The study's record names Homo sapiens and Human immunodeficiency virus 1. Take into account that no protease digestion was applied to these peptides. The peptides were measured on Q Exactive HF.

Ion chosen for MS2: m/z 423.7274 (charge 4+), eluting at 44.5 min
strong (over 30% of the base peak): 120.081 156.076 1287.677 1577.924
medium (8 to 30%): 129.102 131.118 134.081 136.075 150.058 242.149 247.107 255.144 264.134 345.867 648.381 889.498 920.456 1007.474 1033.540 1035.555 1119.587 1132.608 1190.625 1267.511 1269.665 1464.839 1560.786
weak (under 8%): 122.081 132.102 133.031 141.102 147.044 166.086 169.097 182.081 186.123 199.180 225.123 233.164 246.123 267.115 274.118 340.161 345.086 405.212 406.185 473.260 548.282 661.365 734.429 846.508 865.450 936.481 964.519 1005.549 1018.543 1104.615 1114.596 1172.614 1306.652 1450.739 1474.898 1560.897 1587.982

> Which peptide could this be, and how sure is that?
IQYPATEHRDLLVH (confidence 99%)

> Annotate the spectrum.
136.075 -> immonium Y, 141.102 -> int. PA-CO, 156.076 -> y1, 169.097 -> int. PA, 225.123 -> b2-NH3, 242.149 -> b2, 255.144 -> y2, 405.212 -> b3, 734.429 -> y6-H2O, 889.498 -> y7, 1018.543 -> y8, 1119.587 -> y9, 1172.614 -> y10-H2O, 1190.625 -> y10, 1269.665 -> y11-H2O, 1287.677 -> y11, 1306.652 -> b11-H2O, 1450.739 -> y12, 1560.786 -> y13-H2O